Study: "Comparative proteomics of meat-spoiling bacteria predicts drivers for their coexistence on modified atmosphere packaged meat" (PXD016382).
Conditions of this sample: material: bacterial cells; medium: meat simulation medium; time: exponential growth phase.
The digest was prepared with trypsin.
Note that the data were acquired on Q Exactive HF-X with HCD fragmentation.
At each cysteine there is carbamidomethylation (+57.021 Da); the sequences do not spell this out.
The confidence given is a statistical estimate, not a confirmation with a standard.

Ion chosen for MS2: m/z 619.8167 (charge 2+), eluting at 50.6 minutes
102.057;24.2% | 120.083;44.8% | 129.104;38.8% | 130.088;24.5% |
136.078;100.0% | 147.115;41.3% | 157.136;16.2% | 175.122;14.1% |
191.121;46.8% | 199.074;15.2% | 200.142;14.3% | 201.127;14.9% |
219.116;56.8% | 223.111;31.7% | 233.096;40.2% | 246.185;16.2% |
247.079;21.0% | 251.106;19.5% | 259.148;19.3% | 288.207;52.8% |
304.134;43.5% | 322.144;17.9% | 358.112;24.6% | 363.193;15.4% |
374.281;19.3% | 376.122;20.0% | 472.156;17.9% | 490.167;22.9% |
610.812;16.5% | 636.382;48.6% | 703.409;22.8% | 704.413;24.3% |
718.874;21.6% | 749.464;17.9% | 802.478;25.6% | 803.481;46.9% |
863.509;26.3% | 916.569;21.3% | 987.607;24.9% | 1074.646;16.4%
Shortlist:
- [+27.9949]-MSENIFDKVK: 65%
- MS[+27.9949]ENIFDKVK: 20%
Precursor neutral mass: 1237.619 Da
Peak annotations, assuming the first: 102.057 [Imm-E], 120.083 [Imm-F], 129.104 [y1-H2O], 130.088 [y1-NH3], 147.115 [y1], 246.185 [y2], 247.079 [b2], 358.112 [b3-H2O], 374.281 [y3], 376.122 [b3], 472.156 [b4-H2O], 490.167 [b4], 610.812 [p-H2O^2], 636.382 [y5], 749.464 [y6], 863.509 [y7]